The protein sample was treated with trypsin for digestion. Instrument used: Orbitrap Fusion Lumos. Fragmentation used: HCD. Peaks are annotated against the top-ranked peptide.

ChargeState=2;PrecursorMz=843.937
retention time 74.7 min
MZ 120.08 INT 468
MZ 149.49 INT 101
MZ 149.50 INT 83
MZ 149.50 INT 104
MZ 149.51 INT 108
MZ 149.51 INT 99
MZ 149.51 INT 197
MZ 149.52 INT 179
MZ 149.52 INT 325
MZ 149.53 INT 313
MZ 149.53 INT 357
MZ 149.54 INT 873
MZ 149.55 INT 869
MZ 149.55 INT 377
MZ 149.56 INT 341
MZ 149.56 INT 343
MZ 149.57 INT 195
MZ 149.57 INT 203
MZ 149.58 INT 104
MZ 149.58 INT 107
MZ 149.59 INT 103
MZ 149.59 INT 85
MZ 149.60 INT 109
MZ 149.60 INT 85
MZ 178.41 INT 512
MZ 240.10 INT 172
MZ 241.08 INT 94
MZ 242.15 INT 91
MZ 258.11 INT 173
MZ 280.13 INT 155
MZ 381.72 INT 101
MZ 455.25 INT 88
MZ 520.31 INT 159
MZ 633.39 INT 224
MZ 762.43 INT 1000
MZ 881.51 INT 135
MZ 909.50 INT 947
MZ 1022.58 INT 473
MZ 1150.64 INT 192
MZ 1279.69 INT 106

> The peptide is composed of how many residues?
Residues: 11.

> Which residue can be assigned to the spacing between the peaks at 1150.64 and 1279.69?
Spacing 129.05 -> glutamate (E), residue mass 129.04.

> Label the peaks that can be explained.
762.43: b(4)
909.50: b(5)
1022.58: b(6)
120.08: Imm-F
633.39: b(3)
1150.64: b(7)
520.31: b(2)
280.13: y(2)
881.51: a(5)
1279.69: b(8)

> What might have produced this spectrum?
(tmtpro)-TNLEFLQEQFN
Assignment confidence: 0.99
Alternative assignments: n/a

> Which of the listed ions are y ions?
y2.

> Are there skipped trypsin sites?
Zero.